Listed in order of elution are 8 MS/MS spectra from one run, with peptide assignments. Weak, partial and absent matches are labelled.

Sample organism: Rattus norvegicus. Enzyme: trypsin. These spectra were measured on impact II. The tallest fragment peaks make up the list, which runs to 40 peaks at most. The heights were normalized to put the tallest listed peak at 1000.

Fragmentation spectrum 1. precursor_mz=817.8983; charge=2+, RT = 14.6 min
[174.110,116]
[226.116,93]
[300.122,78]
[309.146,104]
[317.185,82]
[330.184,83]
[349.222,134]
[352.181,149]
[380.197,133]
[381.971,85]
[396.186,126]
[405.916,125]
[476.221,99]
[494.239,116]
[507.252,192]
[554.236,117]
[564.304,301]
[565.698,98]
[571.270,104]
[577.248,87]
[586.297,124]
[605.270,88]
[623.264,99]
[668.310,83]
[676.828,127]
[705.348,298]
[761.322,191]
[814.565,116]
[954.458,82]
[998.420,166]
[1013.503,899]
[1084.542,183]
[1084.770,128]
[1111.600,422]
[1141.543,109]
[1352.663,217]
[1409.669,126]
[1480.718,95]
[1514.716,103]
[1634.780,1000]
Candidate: GPAGPNGAP(ox)GEKGPAGER
Certainty: 35%
Peak assignments: b3 (226.116), int. P(ox)GE (300.122), b5 (380.197), b6-H2O (476.221), b6 (494.239), y10++ (507.252), y6 (586.297), b8-NH3 (605.270), y14-NH3++ (668.310), y14++ (676.828), y15++ (705.348), y10 (1013.503), y11 (1084.542), y12 (1141.543), y14 (1352.663), y15 (1409.669), y16 (1480.718)

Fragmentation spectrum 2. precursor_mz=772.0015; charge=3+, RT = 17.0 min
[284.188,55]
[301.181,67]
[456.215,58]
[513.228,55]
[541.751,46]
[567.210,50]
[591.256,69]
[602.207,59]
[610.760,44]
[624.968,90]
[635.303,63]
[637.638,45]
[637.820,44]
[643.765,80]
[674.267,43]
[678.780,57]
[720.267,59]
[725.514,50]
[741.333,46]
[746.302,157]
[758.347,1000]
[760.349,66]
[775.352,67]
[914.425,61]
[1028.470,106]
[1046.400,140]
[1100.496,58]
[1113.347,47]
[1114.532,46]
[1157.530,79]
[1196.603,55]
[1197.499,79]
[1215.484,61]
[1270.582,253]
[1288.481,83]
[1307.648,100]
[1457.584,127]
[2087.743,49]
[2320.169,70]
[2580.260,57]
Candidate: GEDGKDGSP(ox)GEP(ox)GANGVP(ox)GNP(ox)GER
Certainty: 40%
Peak assignments: y4-H2O (456.215), y11-NH3++ (541.751), y13++ (635.303), b14++ (643.765), b8 (746.302), y7 (758.347), y9 (914.425), y10 (1028.470), b13 (1215.484), b16 (1457.584)

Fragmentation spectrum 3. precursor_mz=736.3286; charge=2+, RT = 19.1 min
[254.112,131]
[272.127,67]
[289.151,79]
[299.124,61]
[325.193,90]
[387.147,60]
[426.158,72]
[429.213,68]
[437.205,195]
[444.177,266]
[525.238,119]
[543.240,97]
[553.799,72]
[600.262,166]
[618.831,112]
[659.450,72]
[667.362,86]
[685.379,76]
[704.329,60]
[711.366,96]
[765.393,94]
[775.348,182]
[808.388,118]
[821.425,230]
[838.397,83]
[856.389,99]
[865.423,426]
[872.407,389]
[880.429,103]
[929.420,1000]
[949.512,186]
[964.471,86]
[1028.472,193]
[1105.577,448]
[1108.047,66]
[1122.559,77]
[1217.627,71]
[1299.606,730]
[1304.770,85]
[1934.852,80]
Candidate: GDP(ox)GTVGPP(ox)GPM(ox)GER
Certainty: 20%
Also possible: GDP(ox)GTVGPP(ox)GP(ox)MGER, probability 15%
Too few site-determining ions to place the modification firmly.
Peak assignments (top candidate): int. P(ox)GT (272.127), b5-H2O (426.158), b5 (444.177), b6-H2O (525.238), b6 (543.240), b7 (600.262), precursor-CH4SO++ (704.329), y7 (775.348), y9-CH4SO (865.423), y8 (872.407), y9 (929.420), y10 (1028.472), y12-CH4SO (1122.559), y13 (1299.606)

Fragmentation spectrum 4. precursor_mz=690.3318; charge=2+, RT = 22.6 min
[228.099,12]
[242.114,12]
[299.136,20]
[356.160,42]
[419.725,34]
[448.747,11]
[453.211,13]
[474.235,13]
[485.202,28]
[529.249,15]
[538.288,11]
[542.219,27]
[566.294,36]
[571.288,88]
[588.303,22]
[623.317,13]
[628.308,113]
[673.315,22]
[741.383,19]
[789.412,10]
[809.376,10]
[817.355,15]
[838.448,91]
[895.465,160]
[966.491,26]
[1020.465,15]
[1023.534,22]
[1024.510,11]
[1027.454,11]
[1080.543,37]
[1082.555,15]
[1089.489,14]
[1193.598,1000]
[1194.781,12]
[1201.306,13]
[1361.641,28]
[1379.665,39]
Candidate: GEP(ox)GGAGPIGPP(ox)GER
Certainty: 75%
Peak assignments: int. P(ox)GG (228.099), int. P(ox)GGA (299.136), int. P(ox)GGAG (356.160), y8++ (419.725), int. P(ox)GGAGP (453.211), y4 (474.235), b6 (485.202), b7 (542.219), y5 (571.288), y13-H2O++ (588.303), y6 (628.308), y7 (741.383), b10 (809.376), y8 (838.448), y9 (895.465), y10 (966.491), y11 (1023.534), y12 (1080.543), y13 (1193.598), precursor (1379.665)

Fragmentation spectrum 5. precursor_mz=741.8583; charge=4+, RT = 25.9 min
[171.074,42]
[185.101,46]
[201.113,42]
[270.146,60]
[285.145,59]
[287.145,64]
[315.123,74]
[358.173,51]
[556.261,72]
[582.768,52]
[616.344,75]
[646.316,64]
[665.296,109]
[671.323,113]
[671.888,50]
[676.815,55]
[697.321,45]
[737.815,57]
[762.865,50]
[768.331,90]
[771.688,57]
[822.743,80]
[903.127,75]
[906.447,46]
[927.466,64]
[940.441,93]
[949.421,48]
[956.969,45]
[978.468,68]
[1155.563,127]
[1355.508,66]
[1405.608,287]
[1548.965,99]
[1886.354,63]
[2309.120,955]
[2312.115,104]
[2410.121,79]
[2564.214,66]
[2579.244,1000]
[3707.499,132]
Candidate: GEAGAP(ox)GVP(ox)GGKGDSGAP(ox)GERGPP(ox)GTAGTP(ox)GLR
Certainty: 30%
Peak assignments: int. P(ox)GV (270.146), int. GKGD (358.173), b14-H2O++ (582.768), y6 (616.344), y27+++ (822.743), y20-H2O++ (940.441), y25++ (1155.563), y28 (2579.244)

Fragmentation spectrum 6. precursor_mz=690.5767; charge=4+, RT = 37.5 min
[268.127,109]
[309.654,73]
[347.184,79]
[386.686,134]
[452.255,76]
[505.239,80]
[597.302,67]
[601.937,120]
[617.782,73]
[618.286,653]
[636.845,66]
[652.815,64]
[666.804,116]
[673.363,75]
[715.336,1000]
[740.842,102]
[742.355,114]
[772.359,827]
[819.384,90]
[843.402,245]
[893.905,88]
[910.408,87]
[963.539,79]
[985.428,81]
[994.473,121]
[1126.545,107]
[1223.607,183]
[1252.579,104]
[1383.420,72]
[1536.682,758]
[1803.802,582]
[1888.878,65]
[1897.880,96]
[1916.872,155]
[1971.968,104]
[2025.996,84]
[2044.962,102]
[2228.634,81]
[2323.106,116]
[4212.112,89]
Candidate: QGPSGASGERGPP(ox)GPMGPP(ox)GLAGPP(ox)GESGR
Certainty: 30%
Peak assignments: y8++ (386.686), int. PP(ox)GLA (452.255), y5 (505.239), b14-NH3++ (617.782), y6 (618.286), y7 (715.336), y8 (772.359), y9 (843.402), b20-NH3++ (893.905), b10-NH3 (910.408), b22++ (994.473), y12 (1126.545), y13 (1223.607), b17 (1536.682), b20 (1803.802), b21 (1916.872), y21-NH3 (1971.968), b23 (2044.962)

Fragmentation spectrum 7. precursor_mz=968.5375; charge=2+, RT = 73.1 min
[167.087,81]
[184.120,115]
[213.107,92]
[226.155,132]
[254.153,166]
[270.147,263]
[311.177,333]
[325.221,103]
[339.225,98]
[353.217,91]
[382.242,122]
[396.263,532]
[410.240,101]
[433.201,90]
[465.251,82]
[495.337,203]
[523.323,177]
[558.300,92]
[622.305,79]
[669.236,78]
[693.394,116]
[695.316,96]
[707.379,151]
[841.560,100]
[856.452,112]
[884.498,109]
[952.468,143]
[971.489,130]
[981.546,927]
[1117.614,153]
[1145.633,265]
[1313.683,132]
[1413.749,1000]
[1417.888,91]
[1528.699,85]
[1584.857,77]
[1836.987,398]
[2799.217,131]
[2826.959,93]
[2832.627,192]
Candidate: VPGVGLP(ox)GVYPGGVLPGTGAR
Certainty: 40%
Peak assignments: a3 (226.155), b3 (254.153), int. P(ox)GV (270.147), a4 (325.221), b4 (353.217), a5 (382.242), b5 (410.240), b6 (523.323), y6 (558.300), b8 (693.394), y15++ (707.379), y10 (884.498), y11 (981.546), y15 (1413.749), y20 (1836.987)

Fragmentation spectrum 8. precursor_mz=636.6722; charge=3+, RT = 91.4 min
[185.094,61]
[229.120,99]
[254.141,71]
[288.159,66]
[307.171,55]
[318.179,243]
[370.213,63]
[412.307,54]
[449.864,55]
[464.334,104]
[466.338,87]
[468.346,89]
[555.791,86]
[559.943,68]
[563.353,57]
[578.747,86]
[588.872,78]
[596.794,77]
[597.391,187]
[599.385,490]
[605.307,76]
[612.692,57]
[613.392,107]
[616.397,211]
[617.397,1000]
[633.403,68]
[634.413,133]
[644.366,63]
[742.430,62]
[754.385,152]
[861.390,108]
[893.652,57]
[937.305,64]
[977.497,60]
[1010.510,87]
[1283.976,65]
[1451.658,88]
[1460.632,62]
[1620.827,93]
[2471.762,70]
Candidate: SSILQAVQAAEDAAGHALR
Certainty: 60%
Peak assignments: b3 (288.159), y12-NH3++ (596.794), y12++ (605.307), y15++ (754.385), y10 (1010.510), b17 (1620.827)